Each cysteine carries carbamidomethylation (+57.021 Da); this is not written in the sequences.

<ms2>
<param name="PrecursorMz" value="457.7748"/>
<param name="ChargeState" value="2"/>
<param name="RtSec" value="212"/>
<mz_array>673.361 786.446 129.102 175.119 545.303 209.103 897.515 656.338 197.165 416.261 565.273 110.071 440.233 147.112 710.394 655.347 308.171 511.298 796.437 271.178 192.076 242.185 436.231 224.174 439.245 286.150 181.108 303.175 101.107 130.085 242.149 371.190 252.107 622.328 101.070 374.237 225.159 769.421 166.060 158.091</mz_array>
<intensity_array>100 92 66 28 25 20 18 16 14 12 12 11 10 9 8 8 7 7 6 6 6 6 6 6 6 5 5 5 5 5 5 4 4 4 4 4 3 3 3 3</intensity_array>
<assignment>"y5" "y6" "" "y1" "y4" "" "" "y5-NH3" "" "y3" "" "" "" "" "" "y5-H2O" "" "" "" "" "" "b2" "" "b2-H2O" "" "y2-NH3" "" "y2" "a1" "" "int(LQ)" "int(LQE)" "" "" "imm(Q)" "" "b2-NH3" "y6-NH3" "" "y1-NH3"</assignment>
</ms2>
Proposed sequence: KLQELQR
Match probability: 99%
Theoretical neutral mass: 913.5345 Da | Mass error: +0.6 ppm | Backbone bonds with an ion: 6 of 6 | Observed mass: 913.535 Da | Residues whose order the peaks leave open: none

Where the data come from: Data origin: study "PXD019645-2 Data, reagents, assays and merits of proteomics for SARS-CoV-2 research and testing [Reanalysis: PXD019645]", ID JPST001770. The peptides result from digestion with trypsin. Tandem mass spectra were obtained on Orbitrap Fusion Lumos.